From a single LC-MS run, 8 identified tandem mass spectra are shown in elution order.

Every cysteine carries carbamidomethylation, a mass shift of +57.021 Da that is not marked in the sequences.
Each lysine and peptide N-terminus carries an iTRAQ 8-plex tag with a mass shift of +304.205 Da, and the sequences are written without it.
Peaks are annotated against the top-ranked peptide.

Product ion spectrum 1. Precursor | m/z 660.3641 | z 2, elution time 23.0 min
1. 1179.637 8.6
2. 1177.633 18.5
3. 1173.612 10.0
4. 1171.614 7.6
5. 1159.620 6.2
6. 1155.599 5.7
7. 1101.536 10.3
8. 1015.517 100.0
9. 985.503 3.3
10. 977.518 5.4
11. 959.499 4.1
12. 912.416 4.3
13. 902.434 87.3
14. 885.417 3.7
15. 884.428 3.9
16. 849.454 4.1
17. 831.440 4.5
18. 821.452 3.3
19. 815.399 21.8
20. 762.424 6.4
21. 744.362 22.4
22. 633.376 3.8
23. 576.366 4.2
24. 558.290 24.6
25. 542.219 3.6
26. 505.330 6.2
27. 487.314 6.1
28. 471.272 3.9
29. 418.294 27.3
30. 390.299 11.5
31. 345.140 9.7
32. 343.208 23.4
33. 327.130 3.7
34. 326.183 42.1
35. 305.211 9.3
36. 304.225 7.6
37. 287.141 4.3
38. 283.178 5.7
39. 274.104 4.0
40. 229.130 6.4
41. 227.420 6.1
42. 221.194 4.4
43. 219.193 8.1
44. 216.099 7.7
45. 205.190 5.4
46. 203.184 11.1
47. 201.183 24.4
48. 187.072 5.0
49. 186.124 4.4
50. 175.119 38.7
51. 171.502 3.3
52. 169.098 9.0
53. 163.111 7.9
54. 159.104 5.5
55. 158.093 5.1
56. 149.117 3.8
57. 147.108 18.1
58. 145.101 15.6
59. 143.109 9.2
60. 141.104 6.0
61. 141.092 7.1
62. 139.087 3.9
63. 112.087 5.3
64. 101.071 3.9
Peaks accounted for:
175.119 → y1
343.208 → y3
471.272 → y4
558.290 → y5
744.362 → y7
815.399 → y8
902.434 → y9
418.294 → b1
505.330 → b2
576.366 → b3
633.376 → b4
762.424 → b5
849.454 → b6
977.518 → b7
158.093 → y1-NH3
229.130 → y2-NH3
326.183 → y3-NH3
884.428 → y9-H2O
885.417 → y9-NH3
487.314 → b2-H2O
831.440 → b6-H2O
959.499 → b7-H2O
390.299 → a1
169.098 → internal PA
187.072 → internal GE
216.099 → internal SQ
274.104 → internal GES
327.130 → internal ESQ-H2O
345.140 → internal ESQ
101.071 → immonium Q
112.087 → immonium R-NH3
305.211 → tag ion
Interpretation: ISAGESQPAR [almost certain, 99%]
Order not shown by the fragments: P8-A9

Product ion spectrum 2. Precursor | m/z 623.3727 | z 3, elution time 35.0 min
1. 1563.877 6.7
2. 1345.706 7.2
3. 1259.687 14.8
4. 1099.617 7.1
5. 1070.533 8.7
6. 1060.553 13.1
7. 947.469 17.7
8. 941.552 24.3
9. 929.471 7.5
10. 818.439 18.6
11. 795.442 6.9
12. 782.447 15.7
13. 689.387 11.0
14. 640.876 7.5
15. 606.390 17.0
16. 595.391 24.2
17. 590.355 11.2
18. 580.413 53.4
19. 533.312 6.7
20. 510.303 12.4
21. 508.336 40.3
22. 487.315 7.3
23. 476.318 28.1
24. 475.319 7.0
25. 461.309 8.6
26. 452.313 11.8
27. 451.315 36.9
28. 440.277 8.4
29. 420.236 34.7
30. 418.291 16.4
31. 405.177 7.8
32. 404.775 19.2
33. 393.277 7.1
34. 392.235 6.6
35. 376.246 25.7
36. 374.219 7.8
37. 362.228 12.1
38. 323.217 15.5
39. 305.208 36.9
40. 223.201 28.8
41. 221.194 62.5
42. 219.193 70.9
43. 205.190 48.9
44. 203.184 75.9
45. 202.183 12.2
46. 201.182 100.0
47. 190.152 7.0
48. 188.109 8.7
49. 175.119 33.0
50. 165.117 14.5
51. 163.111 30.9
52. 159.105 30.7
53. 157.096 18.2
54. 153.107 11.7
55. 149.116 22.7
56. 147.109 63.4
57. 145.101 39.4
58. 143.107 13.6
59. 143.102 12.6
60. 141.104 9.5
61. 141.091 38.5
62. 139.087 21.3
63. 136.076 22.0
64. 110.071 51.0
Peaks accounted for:
175.119 → y1
374.219 → y3
689.387 → y6
818.439 → y7
947.469 → y8
1060.553 → y9
376.246 → b1
404.775 → b2^2
461.309 → b3^2
590.355 → b5^2
640.876 → b6^2
929.471 → y8-H2O
452.313 → b3-H2O^2
305.208 → tag ion
Interpretation: AKIEETITQAR [highly likely, 90%]
Order not shown by the fragments: I7-T8, Q9-A10

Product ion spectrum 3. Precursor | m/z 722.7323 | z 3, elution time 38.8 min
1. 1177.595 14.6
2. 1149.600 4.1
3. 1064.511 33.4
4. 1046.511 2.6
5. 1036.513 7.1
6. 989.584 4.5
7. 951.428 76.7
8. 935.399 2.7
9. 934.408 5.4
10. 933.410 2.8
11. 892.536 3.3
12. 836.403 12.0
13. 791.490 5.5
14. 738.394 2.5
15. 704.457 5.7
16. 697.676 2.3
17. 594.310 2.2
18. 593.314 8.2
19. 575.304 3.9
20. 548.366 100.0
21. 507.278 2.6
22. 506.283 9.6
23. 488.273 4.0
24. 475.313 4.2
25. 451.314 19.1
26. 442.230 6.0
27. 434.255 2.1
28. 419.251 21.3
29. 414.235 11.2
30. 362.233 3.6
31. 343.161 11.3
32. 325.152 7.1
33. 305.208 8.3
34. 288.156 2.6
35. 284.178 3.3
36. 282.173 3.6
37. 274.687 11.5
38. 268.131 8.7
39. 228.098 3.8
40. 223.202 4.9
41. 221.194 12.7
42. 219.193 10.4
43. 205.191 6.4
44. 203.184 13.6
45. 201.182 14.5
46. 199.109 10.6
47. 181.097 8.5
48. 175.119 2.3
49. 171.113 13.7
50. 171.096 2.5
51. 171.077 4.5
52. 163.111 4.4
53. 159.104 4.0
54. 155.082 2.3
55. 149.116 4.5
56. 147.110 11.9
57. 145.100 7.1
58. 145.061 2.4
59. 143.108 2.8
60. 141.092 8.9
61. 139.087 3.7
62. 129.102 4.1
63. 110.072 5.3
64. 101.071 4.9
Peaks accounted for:
451.314 → y1
548.366 → y2
274.687 → y2^2
704.457 → y4
791.490 → y5
892.536 → y6
989.584 → y7
419.251 → b1
506.283 → b2
593.314 → b3
836.403 → b5
951.428 → b6
1064.511 → b7
1177.595 → b8
488.273 → b2-H2O
575.304 → b3-H2O
933.410 → b6-H2O
934.408 → b6-NH3
1046.511 → b7-H2O
1036.513 → a7
1149.600 → a8
145.061 → internal SG
171.113 → internal PT-CO
181.097 → internal PT-H2O
199.109 → internal PT
343.161 → internal PTSG
442.230 → internal PTSGV
101.071 → immonium Q
Interpretation: NSSQDDLLPTSGVPK [almost certain, 99%]
Order not shown by the fragments: Q4-D5, G12-V13

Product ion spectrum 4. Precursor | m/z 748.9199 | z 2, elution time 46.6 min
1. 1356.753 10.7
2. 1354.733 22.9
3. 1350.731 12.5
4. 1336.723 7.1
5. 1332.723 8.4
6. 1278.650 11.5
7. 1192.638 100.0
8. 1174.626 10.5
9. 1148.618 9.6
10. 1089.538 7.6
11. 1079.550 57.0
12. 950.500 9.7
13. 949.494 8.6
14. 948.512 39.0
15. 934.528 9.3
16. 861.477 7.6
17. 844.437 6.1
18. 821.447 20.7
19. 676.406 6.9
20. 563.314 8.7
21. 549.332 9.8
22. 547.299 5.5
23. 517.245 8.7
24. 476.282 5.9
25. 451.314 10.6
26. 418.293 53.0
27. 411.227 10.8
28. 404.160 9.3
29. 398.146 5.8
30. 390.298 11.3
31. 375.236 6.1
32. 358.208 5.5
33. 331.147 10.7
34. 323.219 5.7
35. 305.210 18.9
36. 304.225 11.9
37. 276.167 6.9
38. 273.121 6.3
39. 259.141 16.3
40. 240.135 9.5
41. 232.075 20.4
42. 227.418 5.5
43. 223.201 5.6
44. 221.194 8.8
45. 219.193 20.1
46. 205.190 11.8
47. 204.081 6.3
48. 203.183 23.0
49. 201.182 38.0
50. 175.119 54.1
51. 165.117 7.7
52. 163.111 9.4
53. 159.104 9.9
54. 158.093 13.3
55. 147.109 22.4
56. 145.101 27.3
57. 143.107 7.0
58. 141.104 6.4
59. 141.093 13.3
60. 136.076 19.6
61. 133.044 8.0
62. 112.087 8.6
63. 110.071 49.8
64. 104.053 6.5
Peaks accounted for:
175.119 → y1
276.167 → y2
375.236 → y3
476.282 → y4
563.314 → y5
676.406 → y6
861.477 → y8
948.512 → y9
1079.550 → y10
418.293 → b1
549.332 → b2
821.447 → b5
934.528 → b6
158.093 → y1-NH3
259.141 → y2-NH3
358.208 → y3-NH3
844.437 → y8-NH3
390.298 → a1
273.121 → internal SNA
404.160 → internal MSNA
104.053 → immonium M
112.087 → immonium R-NH3
305.210 → tag ion
Interpretation: LMSNALSTVTR [almost certain, 99%]
Order not shown by the fragments: N4-A5

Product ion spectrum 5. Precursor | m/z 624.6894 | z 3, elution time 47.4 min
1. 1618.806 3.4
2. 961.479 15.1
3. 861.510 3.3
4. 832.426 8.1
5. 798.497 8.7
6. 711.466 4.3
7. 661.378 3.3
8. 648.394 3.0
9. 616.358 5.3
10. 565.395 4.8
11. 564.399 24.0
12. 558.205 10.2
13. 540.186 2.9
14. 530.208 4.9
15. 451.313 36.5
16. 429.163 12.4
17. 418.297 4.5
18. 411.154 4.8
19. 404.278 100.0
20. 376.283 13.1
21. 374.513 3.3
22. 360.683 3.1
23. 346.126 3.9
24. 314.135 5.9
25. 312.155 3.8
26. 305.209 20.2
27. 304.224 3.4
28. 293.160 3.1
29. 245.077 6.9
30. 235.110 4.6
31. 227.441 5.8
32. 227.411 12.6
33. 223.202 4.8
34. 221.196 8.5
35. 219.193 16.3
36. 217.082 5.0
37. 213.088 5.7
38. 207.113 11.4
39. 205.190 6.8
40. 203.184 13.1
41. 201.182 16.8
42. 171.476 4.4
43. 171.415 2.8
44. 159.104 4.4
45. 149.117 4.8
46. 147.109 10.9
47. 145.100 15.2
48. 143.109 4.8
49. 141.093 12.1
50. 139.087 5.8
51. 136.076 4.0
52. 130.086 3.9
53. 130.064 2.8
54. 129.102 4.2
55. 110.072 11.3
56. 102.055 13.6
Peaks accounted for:
451.313 → y1
564.399 → y2
711.466 → y3
798.497 → y4
404.278 → b1
616.358 → b3
832.426 → b5
961.479 → b6
376.283 → a1
314.135 → internal PDT
102.055 → immonium E
305.209 → tag ion
Interpretation: VPDTDEISFLK [almost certain, 99%]
Order not shown by the fragments: P2-D3, T4-D5

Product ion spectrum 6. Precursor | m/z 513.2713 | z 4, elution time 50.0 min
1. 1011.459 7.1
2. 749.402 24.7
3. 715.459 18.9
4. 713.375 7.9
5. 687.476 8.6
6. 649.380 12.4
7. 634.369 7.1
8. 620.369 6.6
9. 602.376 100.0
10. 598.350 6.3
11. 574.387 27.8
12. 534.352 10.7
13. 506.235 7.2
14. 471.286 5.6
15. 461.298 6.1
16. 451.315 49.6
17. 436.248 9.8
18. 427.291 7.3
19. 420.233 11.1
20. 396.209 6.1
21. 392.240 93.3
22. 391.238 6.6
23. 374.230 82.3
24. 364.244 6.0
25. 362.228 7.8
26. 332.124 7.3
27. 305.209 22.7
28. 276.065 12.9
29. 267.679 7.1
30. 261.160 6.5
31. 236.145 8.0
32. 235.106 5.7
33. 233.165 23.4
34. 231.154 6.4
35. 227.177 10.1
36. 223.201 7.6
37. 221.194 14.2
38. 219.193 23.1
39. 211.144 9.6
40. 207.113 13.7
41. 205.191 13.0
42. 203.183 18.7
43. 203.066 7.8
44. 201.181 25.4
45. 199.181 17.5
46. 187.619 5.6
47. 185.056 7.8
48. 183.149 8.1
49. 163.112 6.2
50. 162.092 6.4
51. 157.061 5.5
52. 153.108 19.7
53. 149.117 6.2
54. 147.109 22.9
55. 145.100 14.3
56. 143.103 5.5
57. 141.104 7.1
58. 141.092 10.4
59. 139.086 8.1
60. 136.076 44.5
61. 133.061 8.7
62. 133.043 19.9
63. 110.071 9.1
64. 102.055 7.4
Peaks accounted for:
451.315 → y1
598.350 → y2
713.375 → y3
392.240 → b1
602.376 → b3
715.459 → b4
534.352 → y2-CH4SO
649.380 → y3-CH4SO
1011.459 → y6-CH4SO
471.286 → b2-H2O
364.244 → a1
461.298 → a2
574.387 → a3
133.043 → immonium C(cam)
305.209 → tag ion
Interpretation: SPLIIFSDCDM[Oxidation]K [almost certain, 98%]
From protein: 4-trimethylaminobutyraldehyde dehydrogenase (ALDH9A1, A0A8C2QRR7) | Order not shown by the fragments: P2-L3, I5-C9

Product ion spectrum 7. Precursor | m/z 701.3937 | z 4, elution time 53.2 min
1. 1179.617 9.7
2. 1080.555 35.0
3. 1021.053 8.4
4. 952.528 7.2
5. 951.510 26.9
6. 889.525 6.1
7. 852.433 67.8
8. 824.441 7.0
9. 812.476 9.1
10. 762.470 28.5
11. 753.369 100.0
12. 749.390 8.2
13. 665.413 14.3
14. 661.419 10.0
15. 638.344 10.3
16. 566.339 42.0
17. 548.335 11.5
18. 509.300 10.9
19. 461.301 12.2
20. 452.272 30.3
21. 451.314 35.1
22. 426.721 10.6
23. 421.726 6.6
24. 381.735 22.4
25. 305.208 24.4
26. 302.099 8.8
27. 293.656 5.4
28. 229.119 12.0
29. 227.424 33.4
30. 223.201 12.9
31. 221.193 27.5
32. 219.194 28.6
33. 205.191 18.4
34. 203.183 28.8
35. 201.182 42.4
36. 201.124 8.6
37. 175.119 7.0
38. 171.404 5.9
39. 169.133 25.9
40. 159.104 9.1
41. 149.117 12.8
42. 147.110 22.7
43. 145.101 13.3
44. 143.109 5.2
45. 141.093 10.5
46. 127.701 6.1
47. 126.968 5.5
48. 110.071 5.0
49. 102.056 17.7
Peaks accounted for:
451.314 → y1
566.339 → y2
665.413 → y3
762.470 → y4
381.735 → y4^2
812.476 → y9^2
452.272 → b1
509.300 → b2
638.344 → b3
753.369 → b4
852.433 → b5
951.510 → b6
1080.555 → b7
1179.617 → b8
1021.053 → b13^2
548.335 → y2-H2O
824.441 → a5
201.124 → internal VE-CO
229.119 → internal VE
302.099 → internal GED
661.419 → internal IKD
102.056 → immonium E
305.208 → tag ion
Interpretation: FGEDVVEVIKDSNPVDK [almost certain, 99%]
Order not shown by the fragments: I9-N13

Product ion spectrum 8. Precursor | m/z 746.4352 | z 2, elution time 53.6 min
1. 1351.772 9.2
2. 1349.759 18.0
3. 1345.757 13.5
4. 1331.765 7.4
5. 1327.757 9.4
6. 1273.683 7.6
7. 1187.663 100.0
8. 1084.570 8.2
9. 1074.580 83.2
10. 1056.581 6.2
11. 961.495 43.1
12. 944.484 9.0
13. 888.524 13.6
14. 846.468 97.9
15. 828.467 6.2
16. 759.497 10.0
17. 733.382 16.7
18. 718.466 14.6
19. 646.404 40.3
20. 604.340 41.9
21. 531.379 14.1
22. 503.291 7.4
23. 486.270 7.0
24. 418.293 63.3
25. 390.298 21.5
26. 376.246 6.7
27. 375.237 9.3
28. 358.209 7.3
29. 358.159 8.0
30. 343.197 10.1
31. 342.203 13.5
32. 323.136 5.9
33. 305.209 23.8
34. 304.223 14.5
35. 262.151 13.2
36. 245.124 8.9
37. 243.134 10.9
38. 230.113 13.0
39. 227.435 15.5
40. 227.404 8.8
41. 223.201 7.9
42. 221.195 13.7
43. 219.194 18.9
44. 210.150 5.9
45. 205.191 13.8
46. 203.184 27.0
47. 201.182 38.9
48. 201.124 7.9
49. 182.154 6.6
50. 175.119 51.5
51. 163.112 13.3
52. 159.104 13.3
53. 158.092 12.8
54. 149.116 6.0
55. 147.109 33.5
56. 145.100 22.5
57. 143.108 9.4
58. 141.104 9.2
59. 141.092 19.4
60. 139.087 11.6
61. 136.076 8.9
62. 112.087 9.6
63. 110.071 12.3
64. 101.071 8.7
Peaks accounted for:
175.119 → y1
262.151 → y2
375.237 → y3
503.291 → y4
604.340 → y5
733.382 → y6
846.468 → y7
961.495 → y8
1074.580 → y9
418.293 → b1
531.379 → b2
646.404 → b3
759.497 → b4
888.524 → b5
158.092 → y1-NH3
245.124 → y2-NH3
358.209 → y3-NH3
486.270 → y4-NH3
390.298 → a1
201.124 → internal LS
230.113 → internal TQ
243.134 → internal LE
342.203 → internal LDL
343.197 → internal TQL
358.159 → internal DLE
101.071 → immonium Q
112.087 → immonium R-NH3
Interpretation: ILDLETQLSR [almost certain, 99%]
Order not shown by the fragments: none

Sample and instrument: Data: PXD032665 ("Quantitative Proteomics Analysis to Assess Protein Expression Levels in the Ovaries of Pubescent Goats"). Source organism: Capra hircus. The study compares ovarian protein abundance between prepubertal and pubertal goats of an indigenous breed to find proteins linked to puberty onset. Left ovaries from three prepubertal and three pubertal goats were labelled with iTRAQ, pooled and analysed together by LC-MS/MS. Recorded for this sample: strain: Anhui white goat; material: ovary; itraq mix: prepubertal and pubertal ovaries. The digestion used trypsin. Instrument for these spectra: Q Exactive HF.